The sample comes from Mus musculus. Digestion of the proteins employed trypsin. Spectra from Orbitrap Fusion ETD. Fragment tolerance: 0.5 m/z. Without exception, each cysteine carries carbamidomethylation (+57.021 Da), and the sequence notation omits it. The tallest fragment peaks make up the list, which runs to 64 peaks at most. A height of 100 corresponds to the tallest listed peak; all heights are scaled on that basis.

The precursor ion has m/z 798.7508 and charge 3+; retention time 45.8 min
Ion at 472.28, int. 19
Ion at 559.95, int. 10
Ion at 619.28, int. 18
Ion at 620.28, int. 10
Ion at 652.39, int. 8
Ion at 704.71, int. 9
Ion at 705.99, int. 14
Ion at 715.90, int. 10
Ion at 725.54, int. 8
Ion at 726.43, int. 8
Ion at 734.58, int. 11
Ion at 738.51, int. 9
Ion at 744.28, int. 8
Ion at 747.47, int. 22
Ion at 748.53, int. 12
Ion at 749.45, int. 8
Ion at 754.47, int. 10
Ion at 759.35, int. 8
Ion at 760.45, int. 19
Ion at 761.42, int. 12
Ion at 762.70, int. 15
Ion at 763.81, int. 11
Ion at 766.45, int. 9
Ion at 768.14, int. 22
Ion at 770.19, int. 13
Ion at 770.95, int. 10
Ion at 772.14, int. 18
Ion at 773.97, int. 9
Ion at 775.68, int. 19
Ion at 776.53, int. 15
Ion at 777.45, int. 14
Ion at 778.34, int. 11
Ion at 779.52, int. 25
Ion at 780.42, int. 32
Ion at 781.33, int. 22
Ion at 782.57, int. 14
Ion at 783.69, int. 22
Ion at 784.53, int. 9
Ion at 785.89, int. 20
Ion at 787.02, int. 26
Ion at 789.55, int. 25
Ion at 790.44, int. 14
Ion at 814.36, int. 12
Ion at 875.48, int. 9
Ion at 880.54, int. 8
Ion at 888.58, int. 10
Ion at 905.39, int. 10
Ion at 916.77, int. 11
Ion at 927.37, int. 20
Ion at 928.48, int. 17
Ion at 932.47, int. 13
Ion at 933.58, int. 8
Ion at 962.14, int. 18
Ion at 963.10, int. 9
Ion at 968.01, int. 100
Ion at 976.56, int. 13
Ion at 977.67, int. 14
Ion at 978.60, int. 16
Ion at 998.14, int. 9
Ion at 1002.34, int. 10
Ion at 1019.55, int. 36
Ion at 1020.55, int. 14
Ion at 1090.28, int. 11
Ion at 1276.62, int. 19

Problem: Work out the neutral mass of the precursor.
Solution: Applying (m/z − 1.00728) × 3 yields 2393.231 Da.

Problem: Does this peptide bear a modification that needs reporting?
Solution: No, none to report.

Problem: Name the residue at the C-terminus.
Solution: Arginine, i.e. R.

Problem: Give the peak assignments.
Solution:
y(4)	472.28
y(10)++	559.95
y(5)	619.28
y(5) isotope	620.28
y(13)++	734.58
y(6)	747.47
y(6) isotope	748.53
b(14)++	760.45
b(7)	814.36
y(7)	875.48
b(16)++	888.58
y(8)	932.47
y(8) isotope	933.58
b(17)++	962.14
y(9)	1019.55
y(9) isotope	1020.55
b(11)	1276.62

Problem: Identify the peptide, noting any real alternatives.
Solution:
1. NRVQNMALYADVSGKQFPVTR, probability 0.99

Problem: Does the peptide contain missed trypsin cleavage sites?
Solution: The chain stayed uncut after R2 and K15, which makes 2.